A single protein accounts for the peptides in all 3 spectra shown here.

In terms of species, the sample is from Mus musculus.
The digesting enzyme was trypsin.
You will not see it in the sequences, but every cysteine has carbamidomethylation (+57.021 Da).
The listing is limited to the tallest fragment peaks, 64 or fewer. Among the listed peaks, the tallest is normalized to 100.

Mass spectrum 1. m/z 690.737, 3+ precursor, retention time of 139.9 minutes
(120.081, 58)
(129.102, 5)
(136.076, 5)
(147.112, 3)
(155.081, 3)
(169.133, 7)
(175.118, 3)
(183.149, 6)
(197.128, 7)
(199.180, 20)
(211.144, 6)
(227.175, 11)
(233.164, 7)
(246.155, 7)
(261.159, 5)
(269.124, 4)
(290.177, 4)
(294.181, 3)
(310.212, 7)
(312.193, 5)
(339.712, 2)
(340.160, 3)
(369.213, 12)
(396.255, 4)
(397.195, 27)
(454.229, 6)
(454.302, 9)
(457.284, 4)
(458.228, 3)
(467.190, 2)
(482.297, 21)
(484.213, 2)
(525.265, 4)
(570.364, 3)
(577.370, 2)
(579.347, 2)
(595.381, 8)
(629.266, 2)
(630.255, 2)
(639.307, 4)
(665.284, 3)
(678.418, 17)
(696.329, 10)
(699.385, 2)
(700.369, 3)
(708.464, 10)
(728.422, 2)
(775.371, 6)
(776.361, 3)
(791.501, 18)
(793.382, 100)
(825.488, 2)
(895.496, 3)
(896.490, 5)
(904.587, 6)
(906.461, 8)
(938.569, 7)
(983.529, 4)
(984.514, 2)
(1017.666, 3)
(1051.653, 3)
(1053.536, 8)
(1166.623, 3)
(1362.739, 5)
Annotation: imm(F) (120.081), y(1)-H2O (129.102), imm(Y) (136.076), y(1) (147.112), PG internal (155.081), PV-CO internal (169.133), LP-CO internal (183.149), PV internal (197.128), a(2) (199.180), LP internal (211.144), b(2) (227.175), LF-CO internal (233.164), LF internal (261.159), PGN internal (269.124), PLT-H2O internal (294.181), IPV internal (310.212), PLT internal (312.193), PGNA internal (340.160), PLTG internal (369.213), y(8)^2 (397.195), y(4) (454.229), PVLF internal (457.284), PLTGI internal (482.297), PGNAGS internal (484.213), y(5) (525.265), PVLFL internal (570.364), b(6)-H2O (577.370), PLTGIP internal (579.347), b(6) (595.381), y(6) (639.307), y(7) (696.329), b(7) (708.464), y(8)-H2O (775.371), y(8)-NH3 (776.361), y(8) (793.382), b(9) (904.587), y(9) (906.461), b(10) (1017.666), y(10) (1053.536), y(11) (1166.623), y(13) (1362.739)
Assignment: ILPLTGIPVLFLPGNAGSYK, 99%

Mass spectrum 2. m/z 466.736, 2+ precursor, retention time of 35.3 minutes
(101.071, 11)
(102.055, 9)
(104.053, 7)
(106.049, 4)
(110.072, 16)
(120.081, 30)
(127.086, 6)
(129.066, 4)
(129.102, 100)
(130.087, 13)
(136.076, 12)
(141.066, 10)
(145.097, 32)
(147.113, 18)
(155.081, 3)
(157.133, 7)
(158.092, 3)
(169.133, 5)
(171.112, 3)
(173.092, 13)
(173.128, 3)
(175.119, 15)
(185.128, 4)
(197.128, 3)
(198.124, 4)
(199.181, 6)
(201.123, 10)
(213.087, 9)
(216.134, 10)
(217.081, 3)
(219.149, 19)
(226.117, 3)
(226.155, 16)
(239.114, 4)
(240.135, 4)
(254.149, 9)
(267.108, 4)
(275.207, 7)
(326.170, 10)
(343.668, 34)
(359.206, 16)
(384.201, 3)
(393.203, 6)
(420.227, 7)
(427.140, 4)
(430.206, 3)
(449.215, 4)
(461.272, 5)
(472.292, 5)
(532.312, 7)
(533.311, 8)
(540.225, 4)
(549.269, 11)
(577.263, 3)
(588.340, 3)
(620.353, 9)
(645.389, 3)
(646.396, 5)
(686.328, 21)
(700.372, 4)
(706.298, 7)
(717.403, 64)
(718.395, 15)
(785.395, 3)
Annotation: imm(E) (102.055), imm(H) (110.072), imm(F) (120.081), y(1)-H2O (129.102), y(1)-NH3 (130.087), y(1) (147.113), a(2) (219.149), y(5)^2 (343.668), b(3) (384.201), y(6)^2 (393.203), y(3) (420.227), HEC internal (427.140), HECI internal (540.225), y(4) (549.269), y(5) (686.328), y(6) (785.395)
Assignment: FVHECIK, 99%

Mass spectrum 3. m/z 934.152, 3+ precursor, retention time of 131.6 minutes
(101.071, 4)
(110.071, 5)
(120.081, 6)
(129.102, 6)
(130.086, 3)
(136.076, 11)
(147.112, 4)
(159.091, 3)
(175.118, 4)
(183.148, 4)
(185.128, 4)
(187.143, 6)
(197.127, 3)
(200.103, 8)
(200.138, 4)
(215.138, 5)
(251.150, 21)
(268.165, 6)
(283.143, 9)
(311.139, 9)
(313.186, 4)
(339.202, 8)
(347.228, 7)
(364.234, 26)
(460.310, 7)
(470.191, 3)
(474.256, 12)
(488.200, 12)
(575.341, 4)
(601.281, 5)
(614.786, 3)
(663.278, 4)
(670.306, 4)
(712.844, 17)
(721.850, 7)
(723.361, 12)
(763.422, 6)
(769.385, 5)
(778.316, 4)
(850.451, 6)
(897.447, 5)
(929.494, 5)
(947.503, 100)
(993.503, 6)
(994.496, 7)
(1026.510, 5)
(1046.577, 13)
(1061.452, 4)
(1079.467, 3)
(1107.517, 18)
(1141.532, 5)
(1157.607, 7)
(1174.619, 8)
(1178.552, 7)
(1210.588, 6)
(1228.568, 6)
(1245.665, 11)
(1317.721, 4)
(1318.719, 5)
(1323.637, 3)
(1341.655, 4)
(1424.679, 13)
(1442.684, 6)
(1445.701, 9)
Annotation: imm(Q) (101.071), imm(H) (110.071), y(1)-H2O (129.102), y(1)-NH3 (130.086), imm(Y) (136.076), y(1) (147.112), imm(W) (159.091), IA internal (185.128), LT-CO internal (187.143), VP internal (197.127), AQ internal (200.103), LT internal (215.138), b(2) (251.150), IAQ internal (313.186), y(3) (347.228), b(3) (364.234), y(4) (460.310), y(9)^2 (474.256), PSSTD internal (488.200), y(5) (575.341), PSSTDI internal (601.281), b(10)^2 (614.786), PWSYE internal (663.278), b(12)-H2O^2 (712.844), b(12)^2 (721.850), y(7) (763.422), b(13)-H2O^2 (769.385), y(8) (850.451), b(7) (897.447), y(9)-H2O (929.494), y(9) (947.503), b(8) (1026.510), y(10) (1046.577), b(9) (1141.532), y(11)-NH3 (1157.607), y(11) (1174.619), y(22)-NH3^2 (1210.588), b(10) (1228.568), y(12) (1245.665), b(11)-H2O (1323.637), b(11) (1341.655), b(12)-H2O (1424.679), b(12) (1442.684)
Assignment: LHIPWSYEDSLTIAQVPSSTDISLK, 99%

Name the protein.
GPI inositol-deacylase (Pgap1, Q3UUQ7).

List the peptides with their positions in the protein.
ILPLTGIPVLFLPGNAGSYK (80-99), FVHECIK (146-152), LHIPWSYEDSLTIAQVPSSTDISLK (526-550).

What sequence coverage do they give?
The coverage comes to 52 of 922 residues, or 6%.